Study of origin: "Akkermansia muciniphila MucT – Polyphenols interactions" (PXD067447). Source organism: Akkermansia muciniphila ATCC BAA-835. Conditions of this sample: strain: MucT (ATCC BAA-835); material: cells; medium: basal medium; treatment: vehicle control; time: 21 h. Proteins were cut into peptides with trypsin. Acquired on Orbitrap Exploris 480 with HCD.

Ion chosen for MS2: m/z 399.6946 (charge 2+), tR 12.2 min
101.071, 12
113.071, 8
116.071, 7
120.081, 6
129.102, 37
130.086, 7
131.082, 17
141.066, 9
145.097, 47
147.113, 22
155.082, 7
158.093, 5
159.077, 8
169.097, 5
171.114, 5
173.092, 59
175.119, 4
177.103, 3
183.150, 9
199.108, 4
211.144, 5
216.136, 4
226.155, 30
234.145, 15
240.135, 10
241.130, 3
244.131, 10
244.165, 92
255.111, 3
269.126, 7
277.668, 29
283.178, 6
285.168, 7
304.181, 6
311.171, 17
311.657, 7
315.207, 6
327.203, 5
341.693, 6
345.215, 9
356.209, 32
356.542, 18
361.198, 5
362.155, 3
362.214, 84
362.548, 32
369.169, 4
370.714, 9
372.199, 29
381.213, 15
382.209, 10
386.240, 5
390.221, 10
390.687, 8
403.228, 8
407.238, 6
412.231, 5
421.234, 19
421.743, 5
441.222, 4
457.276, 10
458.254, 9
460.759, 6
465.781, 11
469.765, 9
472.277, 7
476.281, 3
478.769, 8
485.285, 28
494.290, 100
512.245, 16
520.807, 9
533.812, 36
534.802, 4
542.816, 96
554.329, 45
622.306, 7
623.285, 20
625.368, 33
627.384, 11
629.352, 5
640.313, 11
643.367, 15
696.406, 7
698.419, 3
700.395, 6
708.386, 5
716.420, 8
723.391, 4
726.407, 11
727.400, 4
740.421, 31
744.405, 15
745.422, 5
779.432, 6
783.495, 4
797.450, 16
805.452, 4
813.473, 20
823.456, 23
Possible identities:
* GTQMFSK - probable
Share of listed intensity explained: 14%
Backbone bonds with an ion: 4 of 6
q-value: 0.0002
Protein: Lipid A biosynthesis acyltransferase (Amuc_1541, B2ULH5)
Protein's organism: Akkermansia muciniphila
Order taken from the database: G1-T2, Q3-M4
Marked peaks: {"y1-H2O": 129.102, "y1": 147.113, "y5-NH3": 623.285, "a2": 131.082, "y3": 381.213, "y2": 234.145, "Imm-Q": 101.071, "y5": 640.313, "b2-H2O": 141.066, "b2": 159.077, "parent-H2O 2+": 390.687, "y1-NH3": 130.086, "y5-H2O": 622.306, "y5-H2O 2+": 311.657, "b3-H2O": 269.126, "Imm-F": 120.081, "y2-H2O": 216.136}